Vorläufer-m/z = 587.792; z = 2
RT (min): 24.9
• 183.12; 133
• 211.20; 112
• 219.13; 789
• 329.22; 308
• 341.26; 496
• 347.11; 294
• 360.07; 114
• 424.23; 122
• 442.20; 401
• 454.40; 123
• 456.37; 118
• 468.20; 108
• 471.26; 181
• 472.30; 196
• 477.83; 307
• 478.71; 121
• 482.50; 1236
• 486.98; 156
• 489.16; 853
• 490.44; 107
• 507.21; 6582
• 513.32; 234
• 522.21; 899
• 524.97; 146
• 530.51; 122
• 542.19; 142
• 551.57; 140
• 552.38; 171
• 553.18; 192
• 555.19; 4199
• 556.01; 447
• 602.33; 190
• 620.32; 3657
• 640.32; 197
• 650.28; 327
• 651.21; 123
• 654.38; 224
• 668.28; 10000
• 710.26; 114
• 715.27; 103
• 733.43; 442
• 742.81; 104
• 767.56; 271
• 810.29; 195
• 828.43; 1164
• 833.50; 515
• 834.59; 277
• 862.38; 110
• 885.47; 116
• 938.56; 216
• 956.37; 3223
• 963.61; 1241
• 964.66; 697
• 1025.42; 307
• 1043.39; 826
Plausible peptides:
  SPQELLC(cam)GASL (99%)
Modified residues: carbamidomethylation on C7
Molecular formula: C49H83N13O18S
Matched intensity: 77%
Bond coverage: 6 of 10
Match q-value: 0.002
Precursor neutral mass: 1173.569 Da
Identified fragments: 219.13 y2, 329.22 y4-H2O, 347.11 y4, 442.20 b4, 489.16 y5-H2O, 507.21 y5, 555.19 b5, 556.01 b5 13C, 620.32 y6, 650.28 b6-H2O, 651.21 b6-H2O 13C, 668.28 b6, 733.43 y7, 828.43 b7, 938.56 b9-H2O, 956.37 b9, 1025.42 b10-H2O, 1043.39 b10

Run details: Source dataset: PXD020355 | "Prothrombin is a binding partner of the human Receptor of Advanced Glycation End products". Source species: Homo sapiens. Experimental condition: material: plasma; extract: pull-down eluate, SDS-PAGE gel band, trypsin and chymotrypsin in-gel digest; fraction: gel spot 14. Peptides were generated by digestion with chymotrypsin. Acquisition: CID on LTQ Orbitrap. Fragment m/z values are accurate only to about 0.5.